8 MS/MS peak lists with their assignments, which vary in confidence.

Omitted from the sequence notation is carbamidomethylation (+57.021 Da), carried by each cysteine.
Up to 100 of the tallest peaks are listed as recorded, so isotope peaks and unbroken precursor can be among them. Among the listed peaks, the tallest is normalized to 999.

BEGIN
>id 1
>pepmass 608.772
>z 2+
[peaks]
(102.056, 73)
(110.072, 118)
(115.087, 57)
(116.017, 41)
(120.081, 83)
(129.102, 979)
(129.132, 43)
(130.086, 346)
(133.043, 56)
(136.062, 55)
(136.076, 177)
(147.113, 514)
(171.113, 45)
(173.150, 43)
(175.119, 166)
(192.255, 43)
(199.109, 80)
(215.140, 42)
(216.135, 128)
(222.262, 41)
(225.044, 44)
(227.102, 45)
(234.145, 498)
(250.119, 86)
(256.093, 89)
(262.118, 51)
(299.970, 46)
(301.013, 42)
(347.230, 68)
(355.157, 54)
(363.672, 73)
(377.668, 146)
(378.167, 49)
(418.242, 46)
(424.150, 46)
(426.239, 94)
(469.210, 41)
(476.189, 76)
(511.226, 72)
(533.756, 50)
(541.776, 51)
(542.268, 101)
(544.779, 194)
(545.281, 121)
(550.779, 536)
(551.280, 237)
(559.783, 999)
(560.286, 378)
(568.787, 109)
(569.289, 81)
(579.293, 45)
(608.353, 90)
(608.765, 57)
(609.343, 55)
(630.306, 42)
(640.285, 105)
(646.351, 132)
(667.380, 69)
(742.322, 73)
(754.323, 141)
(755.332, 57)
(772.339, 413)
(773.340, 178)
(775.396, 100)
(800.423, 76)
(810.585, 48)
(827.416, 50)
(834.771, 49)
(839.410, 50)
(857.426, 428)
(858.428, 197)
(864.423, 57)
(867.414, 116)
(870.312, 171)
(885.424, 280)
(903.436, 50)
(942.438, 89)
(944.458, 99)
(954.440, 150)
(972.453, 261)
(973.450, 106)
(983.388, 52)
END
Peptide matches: no confident match

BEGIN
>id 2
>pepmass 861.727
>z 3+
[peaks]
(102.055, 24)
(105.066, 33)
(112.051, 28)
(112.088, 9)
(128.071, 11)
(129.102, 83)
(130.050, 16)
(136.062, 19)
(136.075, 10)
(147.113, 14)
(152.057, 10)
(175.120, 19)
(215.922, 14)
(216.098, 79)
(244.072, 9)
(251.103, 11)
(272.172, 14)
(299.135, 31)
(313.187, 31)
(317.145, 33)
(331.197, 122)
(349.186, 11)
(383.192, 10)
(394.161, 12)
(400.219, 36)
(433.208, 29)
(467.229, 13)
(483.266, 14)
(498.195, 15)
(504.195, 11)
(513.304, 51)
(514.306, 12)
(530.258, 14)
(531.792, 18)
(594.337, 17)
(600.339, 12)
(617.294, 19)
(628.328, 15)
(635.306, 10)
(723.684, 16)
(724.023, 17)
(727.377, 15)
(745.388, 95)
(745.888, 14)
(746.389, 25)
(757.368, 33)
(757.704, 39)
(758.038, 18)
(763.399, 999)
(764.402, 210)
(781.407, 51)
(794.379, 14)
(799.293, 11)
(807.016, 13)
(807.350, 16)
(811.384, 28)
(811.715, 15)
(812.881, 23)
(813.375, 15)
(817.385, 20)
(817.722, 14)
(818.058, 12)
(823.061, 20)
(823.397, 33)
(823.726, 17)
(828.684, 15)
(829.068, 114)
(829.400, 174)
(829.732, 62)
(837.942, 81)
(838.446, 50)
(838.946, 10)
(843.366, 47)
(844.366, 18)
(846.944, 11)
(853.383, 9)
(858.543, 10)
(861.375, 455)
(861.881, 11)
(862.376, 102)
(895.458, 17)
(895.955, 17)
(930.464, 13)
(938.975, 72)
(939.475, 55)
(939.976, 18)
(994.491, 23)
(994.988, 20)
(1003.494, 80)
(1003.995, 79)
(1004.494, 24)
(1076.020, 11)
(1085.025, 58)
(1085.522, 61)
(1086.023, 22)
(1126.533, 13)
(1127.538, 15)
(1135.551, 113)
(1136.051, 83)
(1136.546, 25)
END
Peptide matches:
1. SQTYESDGKNQANPSRQPGS(ph)VPR [likely]
2. SQTYESDGKNQANPS(ph)RQPGSVPR [unlikely]
The site of the modification is ambiguous.
Protein match: Disintegrin and metalloproteinase domain-containing protein 9 (ADAM9, Q13443)
Fragment assignments, assuming the first: 829.40 (p-H3PO4(3+)+i) | 829.07 (p-H3PO4(3+)) | 1135.55 (y21-H3PO4(2+)) | 745.39 (y14-H3PO4(2+)) | 1136.05 (y21-H3PO4(2+)+i) | 837.94 (y16-H3PO4(2+)) | 1003.49 (y19-H3PO4(2+)) | 1004.00 (y19-H3PO4(2+)+i) | 216.10 (b2) | 938.98 (y18-H3PO4(2+)) | 829.73 (p-H3PO4(3+)+2i) | 1085.52 (y20-H3PO4(2+)+i) | 1085.03 (y20-H3PO4(2+)) | 939.48 (y18-H3PO4(2+)+i) | 838.45 (y16-H3PO4(2+)+i) | 317.15 (b3) | 299.14 (b3-H2O) | 1136.55 (y21-H3PO4(2+)+2i) | 746.39 (y14-H3PO4(2+)+2i) | 102.06 (E immonium) | 1004.49 (y19-H3PO4(2+)+2i) | 1086.02 (y20-H3PO4(2+)+2i) | 175.12 (y1) | 531.79 (y10-H3PO4(2+)) | 939.98 (y18-H3PO4(2+)+2i) | 895.46 (y17-H3PO4(2+)) | 594.34 (y6-H3PO4) | 895.96 (y17-H3PO4(2+)+i) | 272.17 (y2) | 483.27 (y9-H3PO4(2+)) | 745.89 (y14-H3PO4(2+)+i) | 794.38 (y14(2+)) | 394.16 (int(TYE)) | 838.95 (y16-H3PO4(2+)+2i) | 136.08 (Y immonium) | 112.09 (R-NH3 immonium)

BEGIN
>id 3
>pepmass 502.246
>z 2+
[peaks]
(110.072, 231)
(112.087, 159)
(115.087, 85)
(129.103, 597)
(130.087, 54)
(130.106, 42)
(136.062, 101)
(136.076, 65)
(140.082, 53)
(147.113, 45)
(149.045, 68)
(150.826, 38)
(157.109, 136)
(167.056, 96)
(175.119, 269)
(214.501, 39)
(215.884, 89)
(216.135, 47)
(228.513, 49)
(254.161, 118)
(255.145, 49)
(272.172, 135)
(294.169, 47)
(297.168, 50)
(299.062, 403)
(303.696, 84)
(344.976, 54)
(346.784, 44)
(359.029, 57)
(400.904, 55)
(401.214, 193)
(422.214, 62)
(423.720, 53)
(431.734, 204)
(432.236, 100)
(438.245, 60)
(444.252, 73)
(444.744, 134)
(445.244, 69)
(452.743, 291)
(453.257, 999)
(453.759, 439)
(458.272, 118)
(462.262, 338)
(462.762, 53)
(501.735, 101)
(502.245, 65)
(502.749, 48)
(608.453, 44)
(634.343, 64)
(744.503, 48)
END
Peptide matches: none found

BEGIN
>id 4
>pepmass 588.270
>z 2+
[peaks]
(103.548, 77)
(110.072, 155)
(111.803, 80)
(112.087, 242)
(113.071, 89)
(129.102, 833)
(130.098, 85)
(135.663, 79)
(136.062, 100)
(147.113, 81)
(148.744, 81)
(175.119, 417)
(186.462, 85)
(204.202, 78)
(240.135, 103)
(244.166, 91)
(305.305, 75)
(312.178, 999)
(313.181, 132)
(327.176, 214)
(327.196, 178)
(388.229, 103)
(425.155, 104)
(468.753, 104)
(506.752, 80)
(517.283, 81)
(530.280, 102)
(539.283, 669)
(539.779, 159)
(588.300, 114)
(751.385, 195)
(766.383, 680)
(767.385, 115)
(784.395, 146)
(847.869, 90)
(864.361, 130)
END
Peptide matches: no reliable match

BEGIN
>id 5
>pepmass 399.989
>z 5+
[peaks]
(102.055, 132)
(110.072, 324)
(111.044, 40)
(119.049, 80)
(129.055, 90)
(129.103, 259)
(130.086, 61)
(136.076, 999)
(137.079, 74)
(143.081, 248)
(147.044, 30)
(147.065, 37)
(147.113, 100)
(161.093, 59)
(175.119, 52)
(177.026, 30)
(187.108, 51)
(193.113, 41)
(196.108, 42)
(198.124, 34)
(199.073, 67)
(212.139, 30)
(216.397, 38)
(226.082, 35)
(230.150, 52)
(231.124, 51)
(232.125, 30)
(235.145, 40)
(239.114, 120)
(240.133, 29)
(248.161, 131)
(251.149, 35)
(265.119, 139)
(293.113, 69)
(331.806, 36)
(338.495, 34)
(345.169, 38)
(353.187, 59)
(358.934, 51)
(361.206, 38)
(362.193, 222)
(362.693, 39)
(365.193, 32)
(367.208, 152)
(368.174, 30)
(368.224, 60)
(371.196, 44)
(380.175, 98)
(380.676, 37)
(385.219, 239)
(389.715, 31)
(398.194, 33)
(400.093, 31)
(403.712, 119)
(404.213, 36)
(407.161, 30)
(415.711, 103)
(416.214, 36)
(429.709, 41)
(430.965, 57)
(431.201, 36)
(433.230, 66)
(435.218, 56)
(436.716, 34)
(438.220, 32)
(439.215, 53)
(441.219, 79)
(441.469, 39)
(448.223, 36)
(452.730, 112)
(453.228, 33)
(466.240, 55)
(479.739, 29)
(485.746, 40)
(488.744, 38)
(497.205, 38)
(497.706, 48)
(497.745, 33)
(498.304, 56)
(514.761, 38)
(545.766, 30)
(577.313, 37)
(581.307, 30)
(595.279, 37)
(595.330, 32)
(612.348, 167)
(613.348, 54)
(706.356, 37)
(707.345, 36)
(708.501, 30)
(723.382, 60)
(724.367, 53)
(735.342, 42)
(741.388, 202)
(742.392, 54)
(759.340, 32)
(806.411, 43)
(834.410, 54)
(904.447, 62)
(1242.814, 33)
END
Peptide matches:
1. TSS(ph)KHKEDVYENLHTK [possible]
2. TS(ph)SKHKEDVYENLHTK [unlikely]
3. T(ph)SSKHKEDVYENLHTK [unlikely]
The site of the modification is ambiguous.
Protein match: Tyrosine-protein phosphatase non-receptor type 6 (PTPN6, P29350)
Fragment assignments, assuming the first: 136.08 (Y immonium) | 110.07 (H immonium) | 129.10 (y1-H2O) | 385.22 (y3) | 362.19 (y6-H2O(2+)) | 741.39 (y6) | 612.35 (y5) | 367.21 (y3-H2O) | 265.12 (int(YE-CO)) | 102.06 (E immonium) | 248.16 (y2) | 239.11 (int(HT)) | 452.73 (y7(2+)) | 147.11 (y1) | 137.08 (Y immonium+i) | 293.11 (int(YE)) | 904.45 (y7) | 130.09 (y1-NH3) | 723.38 (y6-H2O) | 161.09 (a2) | 498.30 (y4) | 466.24 (int(NLHT)) | 742.39 (y6+i) | 613.35 (y5+i) | 724.37 (y6-NH3) | 230.15 (y2-H2O) | 371.20 (y6(2+)) | 193.11 (y3(2+)) | 362.69 (y6-H2O(2+)+i) | 497.21 (b8(2+)) | 331.81 (b8(3+)) | 251.15 (int(LH)) | 453.23 (y7(2+)+i) | 365.19 (int(NLH)) | 407.16 (int(YEN))

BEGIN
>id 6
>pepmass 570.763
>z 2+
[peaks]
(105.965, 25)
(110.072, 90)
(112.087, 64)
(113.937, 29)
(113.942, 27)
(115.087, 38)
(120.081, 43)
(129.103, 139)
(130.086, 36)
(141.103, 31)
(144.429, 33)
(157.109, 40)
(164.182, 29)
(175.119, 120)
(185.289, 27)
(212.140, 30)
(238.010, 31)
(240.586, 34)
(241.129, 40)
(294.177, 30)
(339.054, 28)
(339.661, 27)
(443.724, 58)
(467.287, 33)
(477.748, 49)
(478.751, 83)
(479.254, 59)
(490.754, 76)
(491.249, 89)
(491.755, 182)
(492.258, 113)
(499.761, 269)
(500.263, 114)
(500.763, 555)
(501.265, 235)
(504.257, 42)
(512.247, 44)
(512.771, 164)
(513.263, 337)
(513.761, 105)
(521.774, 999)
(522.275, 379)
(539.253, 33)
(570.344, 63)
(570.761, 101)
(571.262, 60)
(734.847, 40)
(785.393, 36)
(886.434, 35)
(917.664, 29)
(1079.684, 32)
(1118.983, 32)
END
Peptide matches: unknown

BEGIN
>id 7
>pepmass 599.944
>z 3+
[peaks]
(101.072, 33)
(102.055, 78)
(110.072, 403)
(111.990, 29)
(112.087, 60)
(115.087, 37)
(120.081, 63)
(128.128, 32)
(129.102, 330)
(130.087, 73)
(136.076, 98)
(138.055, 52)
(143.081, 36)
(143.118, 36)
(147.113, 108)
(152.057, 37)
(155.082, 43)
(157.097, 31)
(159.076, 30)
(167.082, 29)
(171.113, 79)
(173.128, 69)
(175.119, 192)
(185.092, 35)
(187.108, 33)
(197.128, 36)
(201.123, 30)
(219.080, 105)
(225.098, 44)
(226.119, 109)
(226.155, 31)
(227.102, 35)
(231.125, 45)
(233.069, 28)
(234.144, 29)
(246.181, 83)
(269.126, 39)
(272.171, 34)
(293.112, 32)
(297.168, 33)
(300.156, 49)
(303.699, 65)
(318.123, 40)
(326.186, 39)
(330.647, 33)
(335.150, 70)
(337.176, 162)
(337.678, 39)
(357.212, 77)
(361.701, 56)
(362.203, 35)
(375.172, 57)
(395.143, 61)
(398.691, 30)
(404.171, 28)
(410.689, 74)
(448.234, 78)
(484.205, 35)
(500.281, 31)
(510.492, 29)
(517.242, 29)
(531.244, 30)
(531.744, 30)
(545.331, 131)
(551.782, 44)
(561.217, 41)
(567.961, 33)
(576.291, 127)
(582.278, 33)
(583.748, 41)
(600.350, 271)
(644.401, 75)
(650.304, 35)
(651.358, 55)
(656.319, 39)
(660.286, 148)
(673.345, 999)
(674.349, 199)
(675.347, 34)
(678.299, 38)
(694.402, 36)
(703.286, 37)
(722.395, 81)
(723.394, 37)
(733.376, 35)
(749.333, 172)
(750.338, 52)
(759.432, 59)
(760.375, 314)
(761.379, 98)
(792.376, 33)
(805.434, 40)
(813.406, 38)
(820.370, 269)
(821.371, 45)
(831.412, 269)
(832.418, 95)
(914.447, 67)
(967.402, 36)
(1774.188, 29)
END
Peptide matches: no confident match

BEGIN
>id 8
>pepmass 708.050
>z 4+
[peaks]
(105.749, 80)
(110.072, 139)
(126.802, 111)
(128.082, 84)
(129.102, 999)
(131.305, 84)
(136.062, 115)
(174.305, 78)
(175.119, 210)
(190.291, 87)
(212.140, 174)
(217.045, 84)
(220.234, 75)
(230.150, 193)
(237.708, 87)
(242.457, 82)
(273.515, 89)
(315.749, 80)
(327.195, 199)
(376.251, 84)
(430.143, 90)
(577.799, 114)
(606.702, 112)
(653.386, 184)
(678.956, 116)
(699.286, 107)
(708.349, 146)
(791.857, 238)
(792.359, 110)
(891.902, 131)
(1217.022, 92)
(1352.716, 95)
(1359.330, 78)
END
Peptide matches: unidentified

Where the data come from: Taxonomy: Homo sapiens. Spectrometer: Q Exactive HF.